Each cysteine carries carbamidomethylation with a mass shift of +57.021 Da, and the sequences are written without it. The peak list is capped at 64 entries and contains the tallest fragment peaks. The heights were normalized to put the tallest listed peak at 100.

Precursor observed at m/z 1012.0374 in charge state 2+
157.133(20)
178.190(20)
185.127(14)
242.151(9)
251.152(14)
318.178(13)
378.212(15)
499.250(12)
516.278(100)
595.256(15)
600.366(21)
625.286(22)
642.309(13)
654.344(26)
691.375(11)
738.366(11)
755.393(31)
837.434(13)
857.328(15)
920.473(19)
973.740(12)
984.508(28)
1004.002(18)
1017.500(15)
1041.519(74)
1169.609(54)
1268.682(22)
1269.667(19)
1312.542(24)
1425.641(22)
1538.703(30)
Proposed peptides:
  AILDDNLVKGPEELPTGNK (90%)
Elemental formula: C88H147N23O31 | Theoretical neutral mass: 2022.0633 Da | Cleavages seen: 8 of 18 | Source protein: Sodium/iodide cotransporter (SLC5A5, Q92911) | Protein positions: 581-599 | Termini: one end was not made by the enzyme
Annotated peaks:
a(2)+	157.133
b(2)+	185.127
y(3)+	318.178
y(5)-NH3+	499.250
y(5)+	516.278
b(6)-NH3+	625.286
b(6)+	642.309
y(13)++	691.375
b(7)-NH3+	738.366
b(7)+	755.393
b(8)-NH3+	837.434
y(9)+	984.508
y(10)+	1041.519
y(11)+	1169.609
y(12)+	1268.682

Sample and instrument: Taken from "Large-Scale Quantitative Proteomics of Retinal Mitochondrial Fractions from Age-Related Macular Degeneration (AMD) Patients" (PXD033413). Sample origin: Homo sapiens. Sample details: material: retinal pigment epithelium, organelle-enriched fraction; clinical group: early AMD (Minnesota Grading System stage 2). Enzymatic digestion was performed using trypsin. MS/MS acquired on Orbitrap Fusion Lumos.